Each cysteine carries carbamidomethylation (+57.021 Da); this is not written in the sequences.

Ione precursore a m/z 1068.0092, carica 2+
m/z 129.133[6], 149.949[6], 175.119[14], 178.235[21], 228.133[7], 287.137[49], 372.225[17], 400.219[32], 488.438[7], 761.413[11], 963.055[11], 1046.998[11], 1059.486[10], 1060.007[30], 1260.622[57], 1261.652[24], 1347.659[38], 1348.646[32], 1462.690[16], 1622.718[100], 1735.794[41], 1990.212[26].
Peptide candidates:
  TANIICDSPEGTTCLVIDR, 90%
Calculated mass: 2134.0035 Da
Bond coverage: 7 of 18
Measured neutral mass: 2134.004 Da
Peak annotations:
175.119 y1+
228.133 internal NI
287.137 b3+
372.225 a4+
400.219 b4+
1059.486 precursor-NH3++
1260.622 y11+
1347.659 y12+
1462.690 y13+
1622.718 y14+
1735.794 y15+

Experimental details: Species in the dataset: Spodoptera frugiperda and Trichoplusia ni. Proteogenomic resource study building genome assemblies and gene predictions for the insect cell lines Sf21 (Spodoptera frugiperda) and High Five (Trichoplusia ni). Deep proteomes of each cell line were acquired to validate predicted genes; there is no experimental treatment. Protease used: trypsin. Fragments with a clear isotope pattern were recalculated as singly charged ions.